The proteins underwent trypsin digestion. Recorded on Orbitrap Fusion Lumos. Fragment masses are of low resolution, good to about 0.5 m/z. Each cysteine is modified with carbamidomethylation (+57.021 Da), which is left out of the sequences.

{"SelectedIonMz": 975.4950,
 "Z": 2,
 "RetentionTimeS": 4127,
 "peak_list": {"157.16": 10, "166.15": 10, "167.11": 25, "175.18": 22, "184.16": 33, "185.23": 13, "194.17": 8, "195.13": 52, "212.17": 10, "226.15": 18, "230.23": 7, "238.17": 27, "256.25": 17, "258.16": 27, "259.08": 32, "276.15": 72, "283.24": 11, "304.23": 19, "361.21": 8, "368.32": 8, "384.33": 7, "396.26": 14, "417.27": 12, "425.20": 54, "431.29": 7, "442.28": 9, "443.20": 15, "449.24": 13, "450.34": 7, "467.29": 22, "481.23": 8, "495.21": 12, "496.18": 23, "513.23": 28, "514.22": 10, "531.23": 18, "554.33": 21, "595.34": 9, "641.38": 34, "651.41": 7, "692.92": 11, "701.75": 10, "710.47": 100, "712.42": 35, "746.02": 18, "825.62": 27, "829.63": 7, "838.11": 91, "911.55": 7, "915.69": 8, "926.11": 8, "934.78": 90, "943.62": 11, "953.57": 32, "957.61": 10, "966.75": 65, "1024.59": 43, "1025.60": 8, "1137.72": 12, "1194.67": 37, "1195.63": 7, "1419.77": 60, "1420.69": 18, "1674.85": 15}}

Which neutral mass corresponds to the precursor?
1948.975 Da = 2 × (m/z − 1.00728).

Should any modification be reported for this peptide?
Yes, it bears oxidation on M2.

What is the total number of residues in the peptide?
Residue count: 18.

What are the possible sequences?
QM[Oxidation]PSAPQGLAQLASHIER
Certainty: almost certain, 99%

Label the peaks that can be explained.
y1 = 175.18 | y2 = 304.23 | y3 = 417.27 | y4 = 554.33 | y5 = 641.38 | y6 = 712.42 | y7 = 825.62 | y8 = 953.57 | y9 = 1024.59 | y10 = 1137.72 | y11 = 1194.67 | y13 = 1419.77 | y13++ = 710.47 | y14++ = 746.02 | y16 = 1674.85 | y16++ = 838.11 | y17++ = 911.55 | b2 = 276.15 | b5 = 531.23 | y1-H2O = 157.16 | b2-H2O = 258.16 | b2-NH3 = 259.08 | b4-H2O = 442.28 | b4-NH3 = 443.20 | b5-H2O = 513.23 | prec-H2O++ = 966.75 | y9 M+1 = 1025.60 | y11 M+1 = 1195.63 | y13 M+1 = 1420.69